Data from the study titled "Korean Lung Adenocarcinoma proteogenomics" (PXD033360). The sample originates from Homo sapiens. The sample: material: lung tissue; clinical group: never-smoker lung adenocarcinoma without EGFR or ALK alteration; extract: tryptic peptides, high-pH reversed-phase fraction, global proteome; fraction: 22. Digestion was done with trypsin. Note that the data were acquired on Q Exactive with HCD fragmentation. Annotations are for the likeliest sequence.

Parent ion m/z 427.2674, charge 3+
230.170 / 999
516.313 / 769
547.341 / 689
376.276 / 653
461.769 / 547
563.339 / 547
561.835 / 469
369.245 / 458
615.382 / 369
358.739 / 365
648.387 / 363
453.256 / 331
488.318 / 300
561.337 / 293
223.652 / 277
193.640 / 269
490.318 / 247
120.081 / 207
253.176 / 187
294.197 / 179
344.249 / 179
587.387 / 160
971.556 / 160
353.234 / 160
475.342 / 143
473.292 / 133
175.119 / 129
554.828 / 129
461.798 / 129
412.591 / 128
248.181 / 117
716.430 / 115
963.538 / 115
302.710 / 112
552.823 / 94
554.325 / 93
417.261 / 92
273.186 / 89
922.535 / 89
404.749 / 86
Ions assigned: 376.276 (y1); 490.318 (y2); 547.341 (y3); 648.387 (y4); 193.640 (b1^2); 473.292 (y2-NH3); 516.313 (b2-NH3); 615.382 (b3-NH3); 716.430 (b4-NH3); 120.081 (immonium F); 230.170 (intact tag)
Matches:
1. (tmt)-RFVTGNK(tmt) 0.99
Molecular formula: C52[13C]8H100N14[15N]2O14 | Mass error: -0.8 ppm | Matched intensity: 44% | Cleavages seen: 5 of 6 | Source protein: Small ribosomal subunit protein uS15 (RPS13, P62277) | Species: Homo sapiens | Neutral mass: 1278.780 Da | Order not fixed by the main ion series: F2-V3